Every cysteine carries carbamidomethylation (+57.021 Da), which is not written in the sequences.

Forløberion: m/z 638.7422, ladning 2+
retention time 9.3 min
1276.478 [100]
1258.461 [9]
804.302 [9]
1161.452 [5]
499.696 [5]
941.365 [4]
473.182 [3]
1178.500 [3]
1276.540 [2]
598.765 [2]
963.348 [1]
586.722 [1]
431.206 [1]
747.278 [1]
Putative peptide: DYGHGSY(ph)GGQR
Probability: 0.95
Competing matches: DYGHGS(ph)YGGQR (confidence 0.05)
These differ only in where the modification sits.
Modifications: phosphorylation on Y7
Protein match: DBIRD complex subunit ZNF326 (ZNF326, Q5BKZ1)
Protein positions: 37-47
Measured neutral mass: 1275.470 Da
Residues whose order the peaks leave open: S6-R11
Peak labels (top candidate):
1276.478 [100] p
1258.461 [9] unknown
804.302 [9] y7
1161.452 [5] y10
499.696 [5] y9++
941.365 [4] y8
473.182 [3] b4
1178.500 [3] unknown
1276.540 [2] unknown
598.765 [2] unknown
963.348 [1] unknown
586.722 [1] unknown
431.206 [1] unknown
747.278 [1] y6

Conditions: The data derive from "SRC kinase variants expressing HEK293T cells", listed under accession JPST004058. Origin (species): Homo sapiens. Conditions of this sample: strain: HEK293T; material: cell lysate; extract: TiO2 phosphopeptide enrichment. The enzyme used for digestion was trypsin.